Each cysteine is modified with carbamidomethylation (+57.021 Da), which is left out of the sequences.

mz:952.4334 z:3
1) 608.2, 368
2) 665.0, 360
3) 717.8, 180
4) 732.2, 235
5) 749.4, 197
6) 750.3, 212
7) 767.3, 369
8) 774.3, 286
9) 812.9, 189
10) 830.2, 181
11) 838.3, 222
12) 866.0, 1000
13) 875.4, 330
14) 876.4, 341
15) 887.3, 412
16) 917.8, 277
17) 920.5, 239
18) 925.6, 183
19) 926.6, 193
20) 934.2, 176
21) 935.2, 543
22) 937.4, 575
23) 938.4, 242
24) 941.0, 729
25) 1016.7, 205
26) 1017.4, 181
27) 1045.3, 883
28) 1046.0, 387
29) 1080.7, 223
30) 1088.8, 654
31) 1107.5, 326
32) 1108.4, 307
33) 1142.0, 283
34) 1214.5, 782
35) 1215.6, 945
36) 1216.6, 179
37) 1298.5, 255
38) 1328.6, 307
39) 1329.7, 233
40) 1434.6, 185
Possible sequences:
1. QTTDSFSPGTGSMMVNPYPDFFTSLK: 0.60
Identified fragments:
1) 608.2, 368 unknown
2) 665.0, 360 y11++
3) 717.8, 180 unknown
4) 732.2, 235 unknown
5) 749.4, 197 b7-H2O
6) 750.3, 212 b7-NH3
7) 767.3, 369 b7
8) 774.3, 286 unknown
9) 812.9, 189 unknown
10) 830.2, 181 unknown
11) 838.3, 222 unknown
12) 866.0, 1000 unknown
13) 875.4, 330 unknown
14) 876.4, 341 unknown
15) 887.3, 412 unknown
16) 917.8, 277 y16++
17) 920.5, 239 unknown
18) 925.6, 183 unknown
19) 926.6, 193 unknown
20) 934.2, 176 unknown
21) 935.2, 543 unknown
22) 937.4, 575 unknown
23) 938.4, 242 unknown
24) 941.0, 729 unknown
25) 1016.7, 205 unknown
26) 1017.4, 181 unknown
27) 1045.3, 883 y19++
28) 1046.0, 387 unknown
29) 1080.7, 223 unknown
30) 1088.8, 654 y20++
31) 1107.5, 326 unknown
32) 1108.4, 307 unknown
33) 1142.0, 283 unknown
34) 1214.5, 782 y10
35) 1215.6, 945 unknown
36) 1216.6, 179 unknown
37) 1298.5, 255 b24++
38) 1328.6, 307 y11
39) 1329.7, 233 y11 isotope
40) 1434.6, 185 unknown

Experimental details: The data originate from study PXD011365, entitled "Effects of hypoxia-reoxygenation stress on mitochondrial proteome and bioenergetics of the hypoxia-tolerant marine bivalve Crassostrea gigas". Origin (species): Magallana gigas. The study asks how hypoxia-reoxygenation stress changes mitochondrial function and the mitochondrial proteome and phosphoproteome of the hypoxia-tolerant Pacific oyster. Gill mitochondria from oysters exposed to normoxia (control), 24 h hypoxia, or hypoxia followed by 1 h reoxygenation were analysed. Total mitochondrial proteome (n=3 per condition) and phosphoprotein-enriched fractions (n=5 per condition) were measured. The sample: material: gill mitochondria; extract: phosphoprotein-enriched mitochondrial proteins. The peptides result from digestion with trypsin. MS2 resolution: low (0.5 m/z tolerance).